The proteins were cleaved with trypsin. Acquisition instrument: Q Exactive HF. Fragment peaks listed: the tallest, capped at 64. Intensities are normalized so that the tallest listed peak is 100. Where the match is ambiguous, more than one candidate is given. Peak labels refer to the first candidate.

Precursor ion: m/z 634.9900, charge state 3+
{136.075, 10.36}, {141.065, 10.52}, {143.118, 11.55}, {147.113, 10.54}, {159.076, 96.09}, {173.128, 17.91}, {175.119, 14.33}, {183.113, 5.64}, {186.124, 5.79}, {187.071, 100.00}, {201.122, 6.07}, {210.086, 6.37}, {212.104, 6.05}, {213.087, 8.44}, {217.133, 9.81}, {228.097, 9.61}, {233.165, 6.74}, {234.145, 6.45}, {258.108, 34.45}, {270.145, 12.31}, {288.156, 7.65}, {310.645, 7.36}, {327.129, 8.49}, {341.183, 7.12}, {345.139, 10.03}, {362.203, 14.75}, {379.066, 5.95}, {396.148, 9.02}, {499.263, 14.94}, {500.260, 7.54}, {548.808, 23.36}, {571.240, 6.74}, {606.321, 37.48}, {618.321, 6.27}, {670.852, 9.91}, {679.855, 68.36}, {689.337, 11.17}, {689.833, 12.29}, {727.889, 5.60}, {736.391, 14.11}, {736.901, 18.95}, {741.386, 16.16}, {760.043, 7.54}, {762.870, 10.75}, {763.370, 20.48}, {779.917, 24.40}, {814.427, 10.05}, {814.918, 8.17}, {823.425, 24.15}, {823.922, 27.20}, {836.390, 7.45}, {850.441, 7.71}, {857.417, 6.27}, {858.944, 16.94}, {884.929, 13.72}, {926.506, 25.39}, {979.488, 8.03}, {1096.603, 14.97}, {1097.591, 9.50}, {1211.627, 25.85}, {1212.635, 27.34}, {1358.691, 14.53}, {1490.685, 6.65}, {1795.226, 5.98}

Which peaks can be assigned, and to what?
147.113: y1
234.145: y2
362.203: y4
499.263: y5
741.386: y7
926.506: y9
1096.603: y11
548.808: y11^2
1211.627: y12
606.321: y12^2
1358.691: y13
679.855: y13^2
736.391: y14^2
779.917: y15^2
823.425: y16^2
858.944: y17^2
187.071: b2
258.108: b3
345.139: b4
288.156: y3-17
670.852: y13-18^2
727.889: y14-17^2
814.427: y16-18^2
814.918: y16-17^2
850.441: y17-17^2
327.129: b4-18
762.870: b15-17^2
159.076: a2
173.128: internal SI-28
183.113: internal SI-18
186.124: internal GK
201.122: internal SI
823.922: y16^2+i
1212.635: y12+i

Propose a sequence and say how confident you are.
DAASSIFN[Deamidated]GIGKIEHGASK, probability 0.99

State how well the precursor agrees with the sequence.
The computed m/z is 634.9900; the error is therefore -0.1 ppm.

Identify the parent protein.
FeS assembly protein SufD (BATR1942_14265, A0ABM5M137), residues 325 to 343.

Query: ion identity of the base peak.
The m/z 187.071 peak is b2, meaning the first 2 residues (DA), charge 1+.

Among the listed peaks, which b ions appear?
b2, b3 and b4.